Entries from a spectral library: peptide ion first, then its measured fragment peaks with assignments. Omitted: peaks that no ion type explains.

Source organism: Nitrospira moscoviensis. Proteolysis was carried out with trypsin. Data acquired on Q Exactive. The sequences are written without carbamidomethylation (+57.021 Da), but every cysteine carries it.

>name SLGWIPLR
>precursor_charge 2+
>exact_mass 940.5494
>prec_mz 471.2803
m/z|rel_int|Ion
70.066|7.6|imm P
86.097|33.2|imm L/I
112.087|1.9|imm R-NH3
143.117|1.3|int LG-CO
157.108|1.4|y1-H2O+
159.091|14.0|imm W
171.113|1.3|int LG
173.128|100.0|a2+
175.118|15.8|y1+
183.149|2.1|int IP-CO
201.123|15.2|b2+
211.144|2.6|int IP
216.112|5.3|int GW-CO
244.107|15.1|int GW
258.144|4.4|b3+
271.176|2.2|y2-NH3+
334.196|1.5|y5-NH3++
357.189|1.6|int LGW
368.228|15.1|y3-NH3+
385.254|24.1|y3+
481.310|1.5|y4-NH3+
498.338|17.1|y4+
684.415|5.6|y5+
741.437|40.1|y6+
//
Confidence: 0.99